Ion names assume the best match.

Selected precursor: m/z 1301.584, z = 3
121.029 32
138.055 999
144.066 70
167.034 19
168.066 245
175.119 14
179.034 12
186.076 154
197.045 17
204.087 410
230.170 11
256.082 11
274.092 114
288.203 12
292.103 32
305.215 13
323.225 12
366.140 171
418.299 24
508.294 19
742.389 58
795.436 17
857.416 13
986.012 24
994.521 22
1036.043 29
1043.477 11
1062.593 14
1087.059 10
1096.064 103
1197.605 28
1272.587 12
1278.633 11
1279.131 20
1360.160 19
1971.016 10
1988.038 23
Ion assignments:
* 138.06 = HexNAc fragment oxonium
* 144.07 = HexNAc fragment oxonium
* 168.07 = HexNAc-2H2O oxonium
* 175.12 = y1
* 186.08 = HexNAc-H2O oxonium
* 204.09 = HexNAc oxonium
* 274.09 = NeuAc-H2O oxonium
* 288.20 = y2
* 292.10 = NeuAc oxonium
* 305.22 = cleaved tag
* 366.14 = HexHexNAc oxonium
* 418.30 = b1
* 742.39 = y5
* 857.42 = y6
* 994.52 = Y0++
* 1043.48 = y8
* 1096.06 = Y1++
* 1197.61 = Y2++
* 1272.59 = y10
* 1278.63 = Y3++
* 1279.13 = Y3++ isotope
* 1988.04 = Y0
First choice: [+304.2071]-LAN[+1913.6770]LTQGEDQYYLR as its M+1 isotope
Estimated confidence: highly likely, 90%
Intensity explained: 91% | From protein: Clusterin (CLU, P10909) | Position in protein: 372-385 | Taxon: Homo sapiens | Precursor neutral mass: 3901.730 Da (M+1 peak) | Residues whose order the peaks leave open: A2-L4, T5-Q6, G7-E8, Q10-Y12

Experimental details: The material is from Homo sapiens. Conditions of this sample: material: aortic valve leaflet; extract: guanidine HCl extract, glycopeptide enriched (HILIC-Z); multiplexed groups: control valve, noncalcified and calcified regions of diseased valve, pooled reference. Enzymatic digestion was performed using trypsin. Run on Orbitrap Ascend, fragmented with HCD.